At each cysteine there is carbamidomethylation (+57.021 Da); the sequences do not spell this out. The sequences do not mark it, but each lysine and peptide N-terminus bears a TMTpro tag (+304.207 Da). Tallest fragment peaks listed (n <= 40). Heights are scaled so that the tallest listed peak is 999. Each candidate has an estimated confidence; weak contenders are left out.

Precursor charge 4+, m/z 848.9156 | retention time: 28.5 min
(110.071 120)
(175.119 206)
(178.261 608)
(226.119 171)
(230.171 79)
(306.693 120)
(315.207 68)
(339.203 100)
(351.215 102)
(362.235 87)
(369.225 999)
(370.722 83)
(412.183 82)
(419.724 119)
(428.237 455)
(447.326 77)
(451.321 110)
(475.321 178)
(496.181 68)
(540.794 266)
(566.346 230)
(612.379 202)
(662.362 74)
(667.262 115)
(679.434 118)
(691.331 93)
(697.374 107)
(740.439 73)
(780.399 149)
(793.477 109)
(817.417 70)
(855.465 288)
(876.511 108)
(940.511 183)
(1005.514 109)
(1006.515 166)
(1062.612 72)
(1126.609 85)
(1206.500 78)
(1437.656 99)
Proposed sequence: GIHQDPQLEAEAGAPHCGTNPQPAQDPPR
Reliability: high, 90%
Modified residues: only the fixed ones
Chemical formula: C137[13C]7H223N43[15N]2O48S
Calculated monoisotopic mass: 3391.6288 Da
Cleavages seen: 12 of 28
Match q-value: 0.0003
Species: Mus musculus
Precursor neutral mass: 3391.633 Da
Order taken from the database: P6-Q7, L8-A10, E11-H16, C17-N20, P21-Q22, P23-D26
Assigned peaks: 369.225 y3; 428.237 b5++; 855.465 b5; 540.794 b7++; 175.119 y1; 612.379 b3; 475.321 b2; 226.119 internal PQ; 780.399 y7; 110.071 H immonium; 306.693 b3++; 419.724 b5-NH3++; 667.262 internal PHCGTN; 1005.514 y9; 697.374 b10++; 351.215 y3-H2O; 339.203 internal PQL; 1437.656 y13; 362.235 b1; 370.722 b4++; 412.183 internal PAQD; 447.326 a2; 740.439 b4; 817.417 b13-NH3++

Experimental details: Sample species: Mus musculus. Sample details: material: heart. Enzyme: trypsin. Acquisition: HCD on Orbitrap Fusion Lumos.